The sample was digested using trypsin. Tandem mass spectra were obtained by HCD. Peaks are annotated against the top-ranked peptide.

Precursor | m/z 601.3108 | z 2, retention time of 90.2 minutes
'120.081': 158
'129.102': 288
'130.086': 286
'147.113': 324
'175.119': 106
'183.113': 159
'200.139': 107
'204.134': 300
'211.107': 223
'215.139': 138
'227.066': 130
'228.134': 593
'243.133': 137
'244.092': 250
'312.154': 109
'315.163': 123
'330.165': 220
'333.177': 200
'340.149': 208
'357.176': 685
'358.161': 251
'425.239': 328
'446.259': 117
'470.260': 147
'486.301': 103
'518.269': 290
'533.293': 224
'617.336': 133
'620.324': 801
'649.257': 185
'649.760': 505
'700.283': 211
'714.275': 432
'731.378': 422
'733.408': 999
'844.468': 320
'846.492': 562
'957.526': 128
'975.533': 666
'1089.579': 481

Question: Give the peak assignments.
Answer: y6 = 731.378, y7 = 844.468, y4 = 518.269, b3 = 358.161, a3 = 330.165, b3-H2O = 340.149, y5 = 617.336, b2-H2O = 227.066, y1 = 175.119

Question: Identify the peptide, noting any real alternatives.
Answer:
- (ac)-SDILNVSQQR - confident

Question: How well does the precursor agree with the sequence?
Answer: The calculated m/z equals 601.3122; accordingly, the error equals -2.3 ppm.

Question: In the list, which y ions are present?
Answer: y1, y4, y5, y6 and y7.

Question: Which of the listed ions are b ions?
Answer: b3.